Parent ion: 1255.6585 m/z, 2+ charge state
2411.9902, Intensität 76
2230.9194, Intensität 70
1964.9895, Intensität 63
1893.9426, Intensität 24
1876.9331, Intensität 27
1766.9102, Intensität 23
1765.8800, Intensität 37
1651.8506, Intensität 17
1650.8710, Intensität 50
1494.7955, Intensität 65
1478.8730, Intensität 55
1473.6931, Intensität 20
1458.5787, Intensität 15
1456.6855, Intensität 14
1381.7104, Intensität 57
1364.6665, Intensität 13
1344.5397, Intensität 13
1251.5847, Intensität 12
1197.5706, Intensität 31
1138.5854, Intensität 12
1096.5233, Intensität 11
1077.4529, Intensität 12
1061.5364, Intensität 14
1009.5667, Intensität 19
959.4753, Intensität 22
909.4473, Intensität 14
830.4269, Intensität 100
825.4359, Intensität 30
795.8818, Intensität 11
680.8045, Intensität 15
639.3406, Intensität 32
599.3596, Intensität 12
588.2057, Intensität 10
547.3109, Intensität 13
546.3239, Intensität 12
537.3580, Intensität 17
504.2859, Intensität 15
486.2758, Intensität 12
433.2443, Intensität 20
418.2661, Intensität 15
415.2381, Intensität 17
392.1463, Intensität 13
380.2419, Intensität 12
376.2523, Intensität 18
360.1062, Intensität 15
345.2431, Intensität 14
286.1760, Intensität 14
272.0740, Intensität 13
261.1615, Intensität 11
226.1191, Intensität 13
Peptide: FLTALAQDGVINEEALSVTELDR(+6.02) (near certain)
Modifications: a heavy SILAC label on R23; Formula: C103[13C]6H178N28O39; Precursor error: +0.7 ppm; Matched intensity: 42%; Taxon: Homo sapiens
Ions assigned:
261.1615 → b2
286.1760 → int LTA
415.2381 → b4-H2O
433.2443 → b4
546.3239 → b5
599.3596 → b6-H2O
639.3406 → y5
825.4359 → y7
1009.5667 → y9
1138.5854 → y10
1364.6665 → y12-NH3
1381.7104 → y12
1494.7955 → y13
1650.8710 → y15
1765.8800 → y16
1876.9331 → y17-NH3
1893.9426 → y17
1964.9895 → y18

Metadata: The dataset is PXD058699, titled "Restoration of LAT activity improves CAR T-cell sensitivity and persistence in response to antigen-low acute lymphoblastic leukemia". The analysed material came from Homo sapiens. The enzyme used for digestion was trypsin. Instrument | Q Exactive HF-X. The software merged each recognised isotope cluster into one peak at charge 1.